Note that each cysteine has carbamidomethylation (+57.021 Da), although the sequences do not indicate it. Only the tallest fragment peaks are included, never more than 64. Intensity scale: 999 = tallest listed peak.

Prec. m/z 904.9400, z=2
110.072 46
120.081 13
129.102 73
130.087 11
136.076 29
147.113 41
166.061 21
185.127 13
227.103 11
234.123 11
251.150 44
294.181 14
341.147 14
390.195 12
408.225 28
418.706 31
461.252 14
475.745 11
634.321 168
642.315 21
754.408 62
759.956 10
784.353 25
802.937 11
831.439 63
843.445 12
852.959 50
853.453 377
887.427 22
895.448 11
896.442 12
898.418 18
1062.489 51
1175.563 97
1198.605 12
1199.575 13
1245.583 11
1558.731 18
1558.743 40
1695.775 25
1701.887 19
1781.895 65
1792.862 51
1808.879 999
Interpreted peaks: imm. H 110.072, imm. F 120.081, y1-H2O 129.102, y1-NH3 130.087, y1 147.113, b2 251.150, y2 294.181, PEN internal 341.147, y3 408.225, y5 634.321, b9 1062.489, b10 1175.563, y13 1558.731, precursor 1808.879
Proposed sequence: IHCSLHNAEIPENFK (very high)
Modified residues: only the fixed ones
Mass error: -1.2 ppm
Backbone bonds with an ion: 6 of 14
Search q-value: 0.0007
Measured neutral mass: 1807.865 Da

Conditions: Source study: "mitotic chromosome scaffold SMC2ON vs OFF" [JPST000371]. The sample was obtained from Gallus gallus. The study compares the protein composition of mitotic chromosome scaffolds from chicken cells with the condensin subunit SMC2 switched on or off. It uses SILAC labelling so that both conditions are mixed and quantified within the same runs. The sample: material: mitotic chromosome scaffold; silac mix: SMC2 on versus SMC2 off. enzyme=trypsin. Mass spectrometer used: LTQ Orbitrap Velos.